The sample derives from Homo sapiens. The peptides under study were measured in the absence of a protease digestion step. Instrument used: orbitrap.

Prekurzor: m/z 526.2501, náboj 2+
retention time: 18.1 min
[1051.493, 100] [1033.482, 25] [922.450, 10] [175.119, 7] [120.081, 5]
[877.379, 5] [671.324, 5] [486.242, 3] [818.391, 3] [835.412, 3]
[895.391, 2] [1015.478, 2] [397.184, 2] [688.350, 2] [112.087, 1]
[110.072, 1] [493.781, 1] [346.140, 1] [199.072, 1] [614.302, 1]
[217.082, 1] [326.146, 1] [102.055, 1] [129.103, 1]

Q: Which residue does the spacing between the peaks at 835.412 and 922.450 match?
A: With a residue mass of 87.032, serine (S) matches the gap of 87.038.

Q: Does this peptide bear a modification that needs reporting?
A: No, there is none to report.

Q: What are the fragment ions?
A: 102.055: a1, 112.087: imm(R-NH3), 120.081: imm(F), 175.119: y1, 199.072: b2-H2O, 217.082: b2, 346.140: b3-H2O, 486.242: y4-NH3, 614.302: y5-NH3, 671.324: y6-NH3, 688.350: y6, 818.391: y7-NH3, 835.412: y7, 877.379: b8, 922.450: y8, 1051.493: prec

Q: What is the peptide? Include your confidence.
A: ESFGQGRDR (99%)

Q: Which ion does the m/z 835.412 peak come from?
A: Peak m/z 835.412 -> y7: the last 7 residues (FGQGRDR), charge 1+.

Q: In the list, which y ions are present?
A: y1, y6, y7 and y8.

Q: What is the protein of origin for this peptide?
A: TBC domain-containing protein kinase-like protein (TBCK, Q8TEA7), residues 364 to 372.

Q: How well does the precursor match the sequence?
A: Since the calculated m/z is 526.2494, the error works out to +1.3 ppm.